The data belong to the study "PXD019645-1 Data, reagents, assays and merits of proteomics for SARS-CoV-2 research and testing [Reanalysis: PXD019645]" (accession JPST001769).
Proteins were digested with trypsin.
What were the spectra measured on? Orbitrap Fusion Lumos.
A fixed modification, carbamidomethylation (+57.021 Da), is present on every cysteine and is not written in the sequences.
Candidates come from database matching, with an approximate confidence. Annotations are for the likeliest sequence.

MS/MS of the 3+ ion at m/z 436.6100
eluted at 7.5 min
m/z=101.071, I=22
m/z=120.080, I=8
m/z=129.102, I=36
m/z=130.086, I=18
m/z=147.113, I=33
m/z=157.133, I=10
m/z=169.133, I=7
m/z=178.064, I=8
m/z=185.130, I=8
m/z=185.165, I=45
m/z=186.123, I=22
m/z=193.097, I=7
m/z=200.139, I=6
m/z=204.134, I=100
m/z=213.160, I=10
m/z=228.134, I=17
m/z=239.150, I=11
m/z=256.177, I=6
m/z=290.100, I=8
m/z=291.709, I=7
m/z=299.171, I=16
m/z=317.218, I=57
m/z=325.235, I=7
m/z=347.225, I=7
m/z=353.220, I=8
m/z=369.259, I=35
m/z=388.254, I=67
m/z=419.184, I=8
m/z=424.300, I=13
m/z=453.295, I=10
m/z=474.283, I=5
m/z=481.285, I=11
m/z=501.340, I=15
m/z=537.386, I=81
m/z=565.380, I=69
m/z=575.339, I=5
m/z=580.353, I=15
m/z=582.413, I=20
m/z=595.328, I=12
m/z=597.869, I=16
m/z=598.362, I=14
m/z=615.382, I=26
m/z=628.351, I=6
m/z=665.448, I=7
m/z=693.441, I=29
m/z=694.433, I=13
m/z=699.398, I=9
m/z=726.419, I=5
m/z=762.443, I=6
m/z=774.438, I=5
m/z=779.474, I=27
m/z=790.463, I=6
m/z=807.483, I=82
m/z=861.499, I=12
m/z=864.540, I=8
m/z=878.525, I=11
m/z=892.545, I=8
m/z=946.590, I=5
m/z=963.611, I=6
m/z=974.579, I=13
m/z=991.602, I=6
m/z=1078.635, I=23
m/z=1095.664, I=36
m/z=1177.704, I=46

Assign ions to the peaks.
y1+ 147.113, y2+ 204.134, y3+ 317.218, y4+ 388.254, y5+ 501.340, y6+ 615.382, y10+ 1095.664, y11++ 597.869, b2+ 213.160, b3+ 369.259, b5+ 565.380, b6+ 693.441, b6++ 347.225, b7+ 807.483, b9+ 991.602, y1-H2O+ 129.102, y1-NH3+ 130.086, y2-H2O+ 186.123, y7-NH3+ 726.419, y10-NH3+ 1078.635, y11-NH3+ 1177.704, b7-NH3+ 790.463, b9-NH3+ 974.579, a2+ 185.165, a5+ 537.386, a6+ 665.448, a9+ 963.611, int(LA-CO) 157.133, int(LA) 185.130, int(VQ-CO) 200.139, int(VQ) 228.134, int(VR) 256.177, int(NLA) 299.171, int(RPVQ) 481.285, immonium Q 101.071

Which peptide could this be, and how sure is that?
LVRPVQNLALGK [confident, 99%]